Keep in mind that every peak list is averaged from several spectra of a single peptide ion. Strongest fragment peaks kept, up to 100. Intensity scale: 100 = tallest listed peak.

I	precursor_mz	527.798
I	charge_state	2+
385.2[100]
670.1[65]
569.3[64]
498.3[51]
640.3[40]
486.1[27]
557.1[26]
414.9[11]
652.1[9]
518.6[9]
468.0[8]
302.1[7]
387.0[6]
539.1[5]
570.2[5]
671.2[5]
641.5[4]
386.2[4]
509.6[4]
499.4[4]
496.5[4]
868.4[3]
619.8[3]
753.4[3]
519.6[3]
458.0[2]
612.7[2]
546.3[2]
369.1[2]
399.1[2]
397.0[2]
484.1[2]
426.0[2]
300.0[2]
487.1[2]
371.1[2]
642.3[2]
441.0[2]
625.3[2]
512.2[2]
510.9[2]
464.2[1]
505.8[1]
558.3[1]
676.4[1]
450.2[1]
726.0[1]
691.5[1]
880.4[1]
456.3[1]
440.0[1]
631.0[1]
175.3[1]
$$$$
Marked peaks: 385.2 y3 +PLR | 498.3 y4 +I | 569.3 y5 +A | 640.3 y6 +A | 753.4 y7 +L | 868.4 y8 +D | 302.1 b3 +ADD | 414.9 b4 +L | 486.1 b5 +A | 557.1 b6 +A | 670.1 b7 +I | 880.4 b9 +PL | 397.0 b4-H2O | 468.0 b5-H2O | 539.1 b6-H2O | 652.1 b7-H2O | 387.0 a4 | 518.6 p-H2O++ | 386.2 y3 13C | 487.1 b5 13C | 499.4 y4 13C | 570.2 y5 13C | 671.2 b7 13C
ID: ADDLAAIPLR
Est. probability: 0.99
Modified residues: none
Elemental formula: C46H79N13O15
Theoretical neutral mass: 1053.5819 Da
Matched intensity: 89%
Cleavages seen: 7 of 9
Protein's organism: Escherichia coli
Order not shown by the fragments: A1-D2, P8-L9

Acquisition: Sample origin: Escherichia coli. Fragmentation method: CID. The fragment scans are low resolution (about ±0.5 m/z).